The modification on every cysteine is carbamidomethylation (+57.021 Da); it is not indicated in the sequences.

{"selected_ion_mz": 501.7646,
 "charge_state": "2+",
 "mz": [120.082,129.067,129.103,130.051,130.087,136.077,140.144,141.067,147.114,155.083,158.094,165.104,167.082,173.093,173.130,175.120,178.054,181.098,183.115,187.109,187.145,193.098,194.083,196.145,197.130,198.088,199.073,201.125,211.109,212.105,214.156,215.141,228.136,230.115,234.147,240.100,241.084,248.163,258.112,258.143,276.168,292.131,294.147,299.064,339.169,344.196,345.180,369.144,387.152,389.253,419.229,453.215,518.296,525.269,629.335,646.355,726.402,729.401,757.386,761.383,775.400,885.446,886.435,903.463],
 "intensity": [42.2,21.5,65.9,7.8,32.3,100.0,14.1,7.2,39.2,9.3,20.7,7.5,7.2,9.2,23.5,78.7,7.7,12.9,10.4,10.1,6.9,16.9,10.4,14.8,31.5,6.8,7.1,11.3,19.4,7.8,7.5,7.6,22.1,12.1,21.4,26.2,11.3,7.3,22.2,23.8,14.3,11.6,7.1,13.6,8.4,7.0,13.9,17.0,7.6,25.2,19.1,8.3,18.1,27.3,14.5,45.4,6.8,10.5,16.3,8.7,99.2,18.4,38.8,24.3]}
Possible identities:
1) VQEQELTR: secure
Modified residues: none
Formula: C41H71N13O16
Backbone bonds with an ion: 7 of 7
Protein match: Desmoplakin (DSP, P15924)
Measured neutral mass: 1001.515 Da
Labelled peaks: 775.400 = y6; 175.120 = y1; 646.355 = y5; 886.435 = y7-NH3; 389.253 = y3; 903.463 = y7; 228.136 = b2; 158.094 = y1-NH3; 211.109 = b2-NH3; 885.446 = y7-H2O; 518.296 = y4; 369.144 = internal EQE-H2O; 757.386 = y6-H2O; 629.335 = y5-NH3; 276.168 = y2; 339.169 = b3-H2O; 387.152 = internal EQE

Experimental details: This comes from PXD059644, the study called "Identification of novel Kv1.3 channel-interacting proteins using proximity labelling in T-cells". Sample species: Homo sapiens. Proximity-labelling proteomics to find proteins interacting with the Kv1.3 potassium channel in Jurkat T cells. TurboID was fused to the N or C terminus of Kv1.3, or to a C-terminal fusion lacking the PDZ-binding motif, and stably expressed. Biotinylated proteins (streptavidin pull-down) and whole-cell proteomes were compared with untransduced control cells (n=3 per group). For digestion, trypsin was used. Instrument: Q Exactive. The software merged each recognised isotope cluster into one peak at charge 1.